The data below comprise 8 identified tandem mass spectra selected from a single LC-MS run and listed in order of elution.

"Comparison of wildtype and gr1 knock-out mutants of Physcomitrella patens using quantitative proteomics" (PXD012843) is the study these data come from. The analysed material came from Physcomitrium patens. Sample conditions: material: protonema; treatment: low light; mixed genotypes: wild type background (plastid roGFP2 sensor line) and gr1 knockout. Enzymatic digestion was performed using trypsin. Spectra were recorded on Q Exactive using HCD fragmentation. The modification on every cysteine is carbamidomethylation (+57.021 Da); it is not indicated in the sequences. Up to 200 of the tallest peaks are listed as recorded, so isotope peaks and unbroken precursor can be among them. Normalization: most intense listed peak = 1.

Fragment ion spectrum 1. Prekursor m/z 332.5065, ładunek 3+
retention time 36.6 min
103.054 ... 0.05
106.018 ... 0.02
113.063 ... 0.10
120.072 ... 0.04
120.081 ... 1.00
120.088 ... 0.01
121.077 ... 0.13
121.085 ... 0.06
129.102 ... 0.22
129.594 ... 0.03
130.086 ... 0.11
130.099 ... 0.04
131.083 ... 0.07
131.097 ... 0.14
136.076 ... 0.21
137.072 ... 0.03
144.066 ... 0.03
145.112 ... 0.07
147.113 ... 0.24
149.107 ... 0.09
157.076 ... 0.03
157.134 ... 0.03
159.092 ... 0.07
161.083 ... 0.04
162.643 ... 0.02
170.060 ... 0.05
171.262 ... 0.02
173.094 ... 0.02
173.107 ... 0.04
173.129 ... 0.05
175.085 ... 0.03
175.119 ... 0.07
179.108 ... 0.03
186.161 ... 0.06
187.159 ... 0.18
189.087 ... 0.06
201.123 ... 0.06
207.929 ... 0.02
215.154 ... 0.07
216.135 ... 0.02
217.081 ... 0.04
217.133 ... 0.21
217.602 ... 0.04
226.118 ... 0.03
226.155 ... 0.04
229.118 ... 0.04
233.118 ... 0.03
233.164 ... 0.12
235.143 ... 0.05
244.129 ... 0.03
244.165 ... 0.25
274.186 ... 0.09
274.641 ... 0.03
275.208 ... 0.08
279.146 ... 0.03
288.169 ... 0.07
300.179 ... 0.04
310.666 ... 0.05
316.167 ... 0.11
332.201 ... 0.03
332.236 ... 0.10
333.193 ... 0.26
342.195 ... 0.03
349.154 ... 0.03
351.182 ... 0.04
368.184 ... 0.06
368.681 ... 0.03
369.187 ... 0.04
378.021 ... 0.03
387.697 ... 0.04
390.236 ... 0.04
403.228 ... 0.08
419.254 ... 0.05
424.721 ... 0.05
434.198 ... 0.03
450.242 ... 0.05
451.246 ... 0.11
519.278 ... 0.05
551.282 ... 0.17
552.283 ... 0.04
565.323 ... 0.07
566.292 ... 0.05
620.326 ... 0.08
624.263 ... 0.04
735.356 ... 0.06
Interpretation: FLDTEDKK (99%)
Modified residues: none | Mass error: +0.5 ppm | From protein: Uncharacterized protein (LOC112294659, A0A2K1J472) | Organism: Physcomitrium patens
Peak assignments: 120.081 (imm. F) | 147.113 (y1) | 129.102 (y1-18) | 233.164 (a2) | 130.086 (y1-17) | 275.208 (y2) | 620.326 (y5) | 121.085 (imm. F 13C) | 368.184 (y6^2) | 735.356 (y6) | 310.666 (y5^2) | 519.278 (y4) | 424.721 (y7^2) | 390.236 (y3) | 129.594 (y2-17^2)

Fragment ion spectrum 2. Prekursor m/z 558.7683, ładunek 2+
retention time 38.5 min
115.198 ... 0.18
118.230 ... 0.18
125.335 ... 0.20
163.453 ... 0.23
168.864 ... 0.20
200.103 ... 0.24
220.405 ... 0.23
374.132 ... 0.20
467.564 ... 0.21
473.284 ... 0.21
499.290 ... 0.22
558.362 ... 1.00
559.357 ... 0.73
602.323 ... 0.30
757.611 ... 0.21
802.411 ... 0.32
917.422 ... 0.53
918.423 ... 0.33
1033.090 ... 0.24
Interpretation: AQDAEEGIQR (90%)
Modified residues: none | Mass error: +1.2 ppm | From protein: 26S proteasome non-ATPase regulatory subunit 2 homolog (LOC112272641, A0A2K1IZ44) | Organism: Physcomitrium patens
Peak assignments: 917.422 (y8) | 918.423 (y8 13C) | 802.411 (y7) | 602.323 (y5) | 200.103 (b2) | 473.284 (y4)

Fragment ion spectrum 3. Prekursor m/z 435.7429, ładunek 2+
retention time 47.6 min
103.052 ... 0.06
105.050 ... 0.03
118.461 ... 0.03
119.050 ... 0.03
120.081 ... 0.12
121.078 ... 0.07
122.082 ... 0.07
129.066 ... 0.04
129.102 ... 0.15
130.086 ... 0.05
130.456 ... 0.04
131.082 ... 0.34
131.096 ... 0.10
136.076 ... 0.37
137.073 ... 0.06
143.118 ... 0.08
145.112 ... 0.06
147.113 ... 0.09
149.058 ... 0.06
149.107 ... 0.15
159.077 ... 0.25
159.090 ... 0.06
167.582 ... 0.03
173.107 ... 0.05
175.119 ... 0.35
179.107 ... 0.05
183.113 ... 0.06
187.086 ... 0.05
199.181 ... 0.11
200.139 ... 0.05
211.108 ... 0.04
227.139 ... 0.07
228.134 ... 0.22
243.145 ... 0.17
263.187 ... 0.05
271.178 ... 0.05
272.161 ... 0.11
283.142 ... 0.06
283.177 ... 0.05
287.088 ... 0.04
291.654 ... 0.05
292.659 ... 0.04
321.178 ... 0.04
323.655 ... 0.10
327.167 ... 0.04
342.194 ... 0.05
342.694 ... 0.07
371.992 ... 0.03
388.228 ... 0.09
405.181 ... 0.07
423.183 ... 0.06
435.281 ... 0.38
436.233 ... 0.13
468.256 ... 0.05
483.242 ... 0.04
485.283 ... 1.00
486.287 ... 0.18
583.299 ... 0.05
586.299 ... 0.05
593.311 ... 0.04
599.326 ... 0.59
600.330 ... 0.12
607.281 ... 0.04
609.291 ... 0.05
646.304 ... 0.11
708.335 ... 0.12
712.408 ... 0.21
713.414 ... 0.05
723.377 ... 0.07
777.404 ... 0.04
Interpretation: SAINPGGVR (99%)
Modified residues: none | Mass error: -0.8 ppm | From protein: Serine hydroxymethyltransferase (LOC112290357, A0A2K1JKC8) | Organism: Physcomitrium patens
Peak assignments: 485.283 (y5) | 599.326 (y6) | 175.119 (y1) | 131.082 (a2) | 159.077 (b2) | 228.134 (internal IN) | 712.408 (y7) | 486.287 (y5 13C) | 243.145 (y5^2) | 600.330 (y6 13C) | 272.161 (b3) | 388.228 (y4) | 713.414 (y7 13C) | 291.654 (y6-17^2) | 468.256 (y5-17) | 200.139 (internal IN-28)

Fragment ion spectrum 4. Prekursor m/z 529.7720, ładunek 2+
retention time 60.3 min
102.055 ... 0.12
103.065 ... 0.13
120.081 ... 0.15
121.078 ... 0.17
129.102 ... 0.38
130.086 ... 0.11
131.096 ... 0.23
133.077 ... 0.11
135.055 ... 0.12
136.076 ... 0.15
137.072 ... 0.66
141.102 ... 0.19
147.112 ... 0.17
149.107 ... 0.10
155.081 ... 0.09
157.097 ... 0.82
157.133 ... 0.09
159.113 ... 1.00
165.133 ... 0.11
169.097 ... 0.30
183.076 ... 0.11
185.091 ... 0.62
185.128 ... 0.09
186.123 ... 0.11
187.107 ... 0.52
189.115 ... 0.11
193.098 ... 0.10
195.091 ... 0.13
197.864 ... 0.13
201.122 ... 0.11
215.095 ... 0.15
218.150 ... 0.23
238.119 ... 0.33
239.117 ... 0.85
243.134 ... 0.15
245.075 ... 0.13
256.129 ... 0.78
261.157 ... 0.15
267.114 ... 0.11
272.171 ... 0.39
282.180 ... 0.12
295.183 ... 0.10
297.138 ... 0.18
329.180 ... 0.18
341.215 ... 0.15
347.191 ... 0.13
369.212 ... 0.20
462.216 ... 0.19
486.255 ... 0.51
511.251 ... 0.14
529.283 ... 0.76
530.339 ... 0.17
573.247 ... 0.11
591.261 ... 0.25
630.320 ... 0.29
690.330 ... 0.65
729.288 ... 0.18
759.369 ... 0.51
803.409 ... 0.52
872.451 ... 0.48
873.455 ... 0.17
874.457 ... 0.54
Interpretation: SPALVEDEAK (99%)
Modified residues: none | Mass error: +0.3 ppm | From protein: fructokinase (LOC112278449, A0A7I4CW46) | Organism: Physcomitrium patens
Peak assignments: 157.097 (a2) | 256.129 (b3) | 690.330 (y6) | 185.091 (b2) | 874.457 (y8) | 803.409 (y7) | 486.255 (y9^2) | 129.102 (y1-18) | 238.119 (b3-18) | 169.097 (internal PA) | 591.261 (y5) | 218.150 (y2) | 369.212 (b4) | 462.216 (y4) | 141.102 (internal PA-28) | 329.180 (y3-18) | 147.112 (y1) | 341.215 (a4) | 347.191 (y3) | 245.075 (internal ED) | 282.180 (internal PAL) | 102.055 (imm. E) | 130.086 (y1-17) | 201.122 (y2-17) | 573.247 (y5-18) | 157.133 (internal AL-28) | 185.128 (internal AL)

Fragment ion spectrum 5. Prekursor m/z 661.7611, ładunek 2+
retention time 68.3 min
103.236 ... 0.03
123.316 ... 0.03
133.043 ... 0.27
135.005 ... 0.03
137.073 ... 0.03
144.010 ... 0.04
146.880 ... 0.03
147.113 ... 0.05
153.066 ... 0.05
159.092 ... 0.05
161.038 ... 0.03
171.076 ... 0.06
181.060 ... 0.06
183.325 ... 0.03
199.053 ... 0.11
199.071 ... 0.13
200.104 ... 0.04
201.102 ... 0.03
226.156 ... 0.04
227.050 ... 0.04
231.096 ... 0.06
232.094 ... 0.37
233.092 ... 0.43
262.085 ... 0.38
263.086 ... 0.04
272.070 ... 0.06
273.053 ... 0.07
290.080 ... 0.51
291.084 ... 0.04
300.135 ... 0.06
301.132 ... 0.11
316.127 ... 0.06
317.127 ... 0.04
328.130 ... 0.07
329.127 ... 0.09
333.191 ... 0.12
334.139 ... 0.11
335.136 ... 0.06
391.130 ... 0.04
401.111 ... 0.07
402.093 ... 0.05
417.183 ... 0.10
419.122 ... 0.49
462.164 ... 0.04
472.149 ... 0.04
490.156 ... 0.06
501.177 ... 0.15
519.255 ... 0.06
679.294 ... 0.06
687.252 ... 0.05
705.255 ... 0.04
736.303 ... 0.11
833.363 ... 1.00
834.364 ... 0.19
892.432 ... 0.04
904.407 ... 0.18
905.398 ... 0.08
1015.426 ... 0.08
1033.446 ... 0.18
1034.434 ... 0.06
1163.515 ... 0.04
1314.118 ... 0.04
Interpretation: CEEAPGCGEWK (99%)
Modified residues: only the fixed ones | Mass error: +0.7 ppm | From protein: Calnexin (LOC112279926, A0A2K1KUN5) | Organism: Physcomitrium patens
Peak assignments: 833.363 (y7) | 290.080 (b2) | 419.122 (b3) | 262.085 (a2) | 133.043 (a1) | 834.364 (y7 13C) | 1033.446 (y9) | 904.407 (y8) | 501.177 (internal PGCGE) | 333.191 (y2) | 736.303 (y6) | 417.183 (y7^2) | 1015.426 (y9-18) | 401.111 (b3-18) | 679.294 (y5) | 519.255 (y4) | 272.070 (b2-18) | 316.127 (internal EW) | 490.156 (b4) | 147.113 (y1) | 159.092 (imm. W) | 687.252 (internal PGCGEW) | 462.164 (a4) | 391.130 (a3) | 472.149 (b4-18) | 291.084 (b2 13C)

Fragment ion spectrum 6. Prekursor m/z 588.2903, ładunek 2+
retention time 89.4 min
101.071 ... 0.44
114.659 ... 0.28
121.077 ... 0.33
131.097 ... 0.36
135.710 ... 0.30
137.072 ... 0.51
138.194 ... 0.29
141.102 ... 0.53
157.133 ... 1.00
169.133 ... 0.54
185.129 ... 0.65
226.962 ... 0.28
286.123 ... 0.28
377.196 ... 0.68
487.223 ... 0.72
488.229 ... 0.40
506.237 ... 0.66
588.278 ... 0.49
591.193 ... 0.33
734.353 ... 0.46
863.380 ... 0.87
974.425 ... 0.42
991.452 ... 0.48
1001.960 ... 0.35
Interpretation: LAQEDLEMAR (99%)
Modified residues: none | Mass error: +0.7 ppm
Peak assignments: 157.133 (a2) | 863.380 (y7) | 487.223 (y8-18^2) | 377.196 (y3) | 506.237 (y4) | 185.129 (b2) | 991.452 (y8) | 734.353 (y6) | 101.071 (imm. Q) | 974.425 (y8-17) | 488.229 (y4-18)

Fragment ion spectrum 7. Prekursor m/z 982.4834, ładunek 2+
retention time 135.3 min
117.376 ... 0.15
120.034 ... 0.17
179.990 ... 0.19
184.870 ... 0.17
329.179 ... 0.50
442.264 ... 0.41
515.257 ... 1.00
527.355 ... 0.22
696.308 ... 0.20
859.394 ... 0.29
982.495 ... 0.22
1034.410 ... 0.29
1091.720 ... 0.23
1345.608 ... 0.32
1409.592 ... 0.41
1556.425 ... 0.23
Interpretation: LTNLLQQM[Oxidation]FSEQPENR (90%)
Modified residues: oxidation on M8 | Mass error: +2.7 ppm | From protein: Uncharacterized protein (LOC112285932, A0A2K1K6D3) | Organism: Physcomitrium patens
Peak assignments: 515.257 (y4) | 329.179 (b3) | 1409.592 (y11) | 442.264 (b4) | 1345.608 (y11-64) | 859.394 (y7) | 696.308 (y11-18^2)

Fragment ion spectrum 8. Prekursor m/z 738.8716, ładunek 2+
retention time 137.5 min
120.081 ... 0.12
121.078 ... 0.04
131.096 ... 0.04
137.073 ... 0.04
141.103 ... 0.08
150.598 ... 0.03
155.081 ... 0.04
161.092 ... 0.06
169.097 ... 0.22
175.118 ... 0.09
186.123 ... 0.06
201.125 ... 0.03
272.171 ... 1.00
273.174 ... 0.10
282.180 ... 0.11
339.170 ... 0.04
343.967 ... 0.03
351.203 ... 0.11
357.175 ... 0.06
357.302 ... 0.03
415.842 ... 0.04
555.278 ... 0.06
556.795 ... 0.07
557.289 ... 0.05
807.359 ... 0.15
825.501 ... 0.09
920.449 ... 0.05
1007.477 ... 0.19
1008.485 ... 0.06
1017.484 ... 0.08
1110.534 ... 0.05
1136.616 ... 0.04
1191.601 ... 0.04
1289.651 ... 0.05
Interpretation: TSPALSLGTFDDPR (99%)
Modified residues: none | Mass error: +2.0 ppm | From protein: Uncharacterized protein (LOC112278946, A9TVK0) | Organism: Physcomitrium patens
Peak assignments: 272.171 (y2) | 169.097 (internal PA) | 1007.477 (y9) | 807.359 (y7) | 120.081 (imm. F) | 282.180 (internal PAL) | 273.174 (y2 13C) | 175.118 (y1) | 141.103 (internal PA-28) | 357.175 (b4) | 161.092 (a2) | 1008.485 (y9 13C) | 920.449 (y8) | 557.289 (b6) | 339.170 (b4-18) | 1191.601 (y11) | 201.125 (internal LS)